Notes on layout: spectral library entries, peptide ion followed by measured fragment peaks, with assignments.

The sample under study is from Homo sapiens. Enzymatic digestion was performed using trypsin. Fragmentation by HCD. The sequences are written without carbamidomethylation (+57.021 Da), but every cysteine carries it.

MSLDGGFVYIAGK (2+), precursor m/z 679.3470
201.070|34.06 "b(2)-H2O"
201.124|21.80 "internal SL"
204.135|31.91 "y(2)"
219.081|63.43 "b(2)"
242.962|19.45
251.104|22.22
275.173|70.21 "y(3)"
302.481|42.48
302.521|43.90
310.691|19.48
388.258|39.16 "y(4)"
496.262|22.62
551.322|38.79 "y(5)"
752.357|34.52
851.371|22.07
911.499|75.29 "y(9)"
1026.517|100.00
1139.613|41.09 "y(11)"
1226.640|49.63 "y(12)"
1305.714|21.26
Reliability: firm

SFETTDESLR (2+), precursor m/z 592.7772
207.113|100.00 "a(2)"
212.969|2.46
235.107|23.73 "b(2)"
254.155|2.74
263.146|3.16
265.714|2.61
277.118|4.67 "internal FE"
285.011|2.73
302.489|7.06
316.970|2.69
326.150|3.07
355.073|4.29
364.154|3.02 "b(3)"
373.664|2.72
375.237|6.81 "y(3)"
380.341|2.56
504.277|17.96 "y(4)"
619.302|10.94 "y(5)"
720.352|21.77 "y(6)"
821.401|49.90 "y(7)"
932.439|13.93 "y(8)-H2O"
950.444|49.22 "y(8)"
Reliability: firm